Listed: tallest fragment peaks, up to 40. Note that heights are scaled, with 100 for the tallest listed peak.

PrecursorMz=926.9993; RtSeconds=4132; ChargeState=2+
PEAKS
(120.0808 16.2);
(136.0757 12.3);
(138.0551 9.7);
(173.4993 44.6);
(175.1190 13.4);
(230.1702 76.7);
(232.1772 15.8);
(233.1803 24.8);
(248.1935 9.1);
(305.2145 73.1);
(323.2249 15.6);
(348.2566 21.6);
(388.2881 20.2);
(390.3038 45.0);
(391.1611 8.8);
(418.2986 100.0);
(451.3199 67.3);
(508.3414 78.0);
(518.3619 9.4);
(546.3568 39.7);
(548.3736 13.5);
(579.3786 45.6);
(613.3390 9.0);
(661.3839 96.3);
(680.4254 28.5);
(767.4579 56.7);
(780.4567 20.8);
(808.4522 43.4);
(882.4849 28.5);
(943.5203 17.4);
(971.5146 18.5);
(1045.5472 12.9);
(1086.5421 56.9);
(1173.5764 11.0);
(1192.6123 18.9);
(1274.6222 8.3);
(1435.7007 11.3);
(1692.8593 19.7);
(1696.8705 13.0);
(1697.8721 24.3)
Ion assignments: 451.3199 = y1; 508.3414 = y2; 579.3786 = y3; 680.4254 = y4; 767.4579 = y5; 882.4849 = y6; 1045.5472 = y7; 1192.6123 = y8; 1435.7007 = y10; 418.2986 = b1; 546.3568 = b2; 661.3839 = b3; 808.4522 = b4; 971.5146 = b5; 1086.5421 = b6; 1173.5764 = b7; 1274.6222 = b8; 390.3038 = a1; 518.3619 = a2; 780.4567 = a4; 943.5203 = a5; 391.1611 = int QDF; 120.0808 = immonium F; 136.0757 = immonium Y; 305.2145 = tag ion
Peptide candidates:
#1 [TMTpro]-LQDFYDSTAGK[TMTpro]	99%
Modified residues: a TMTpro tag on the N-terminus and a TMTpro tag on K11
Elemental formula: C71[13C]14H131N15[15N]4O26
Precursor error: -1.3 ppm
Cleavages seen: 10 of 10
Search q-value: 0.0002
Source protein: 5'-deoxynucleotidase HDDC2 (Hddc2, A6JUR8)
Species: Rattus norvegicus
Measured neutral mass: 1851.984 Da
Order not shown by the fragments: none

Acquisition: The material is from Rattus norvegicus. Experimental condition: material: whole brain. Enzyme: trypsin. Instrument used: Orbitrap Fusion. Fragmentation used: HCD.